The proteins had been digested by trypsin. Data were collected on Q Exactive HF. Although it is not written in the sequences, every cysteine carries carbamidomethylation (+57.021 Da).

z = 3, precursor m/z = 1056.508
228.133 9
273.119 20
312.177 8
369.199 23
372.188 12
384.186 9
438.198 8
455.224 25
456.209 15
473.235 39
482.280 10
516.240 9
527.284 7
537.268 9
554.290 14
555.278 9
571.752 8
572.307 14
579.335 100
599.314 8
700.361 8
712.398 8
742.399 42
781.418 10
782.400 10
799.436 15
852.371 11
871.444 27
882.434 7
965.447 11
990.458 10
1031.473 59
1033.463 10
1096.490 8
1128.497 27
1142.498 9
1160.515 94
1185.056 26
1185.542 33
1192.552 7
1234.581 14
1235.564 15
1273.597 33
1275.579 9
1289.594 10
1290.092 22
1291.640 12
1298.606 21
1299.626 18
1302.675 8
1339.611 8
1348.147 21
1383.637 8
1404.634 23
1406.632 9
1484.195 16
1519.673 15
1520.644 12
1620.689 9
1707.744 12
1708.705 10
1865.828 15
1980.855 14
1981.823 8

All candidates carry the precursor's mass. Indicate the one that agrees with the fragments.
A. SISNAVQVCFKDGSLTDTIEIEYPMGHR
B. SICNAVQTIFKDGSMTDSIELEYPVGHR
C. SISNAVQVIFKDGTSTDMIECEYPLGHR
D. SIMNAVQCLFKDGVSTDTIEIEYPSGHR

(C)
b and y ion matches: 11 for A, 3 for B, 27 for C and 4 for D.

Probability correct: 99%
Interpreted peaks: [(312.177, "y2"), (369.199, "y3"), (482.280, "y4"), (579.335, "y5"), (742.399, "y6"), (871.444, "y7"), (1031.473, "y8"), (516.240, "y8(2+)"), (1160.515, "y9"), (1273.597, "y10"), (1404.634, "y11"), (1519.673, "y12"), (1620.689, "y13"), (1707.744, "y14"), (1865.828, "y16"), (1980.855, "y17"), (1128.497, "y19(2+)"), (1185.056, "y20(2+)"), (1234.581, "y21(2+)"), (1298.606, "y22(2+)"), (1348.147, "y23(2+)"), (1484.195, "y26(2+)"), (473.235, "b5"), (572.307, "b6"), (700.361, "b7"), (799.436, "b8"), (882.434, "b17(2+)"), (1142.498, "y9-H2O"), (571.752, "y9-H2O(2+)"), (1289.594, "y22-H2O(2+)"), (1290.092, "y22-NH3(2+)"), (1339.611, "y23-NH3(2+)"), (384.186, "b4-H2O"), (455.224, "b5-H2O"), (456.209, "b5-NH3"), (554.290, "b6-H2O"), (555.278, "b6-NH3"), (781.418, "b8-H2O"), (782.400, "b8-NH3"), (228.133, "int VQ"), (273.119, "int SNA"), (372.188, "int SNAV")]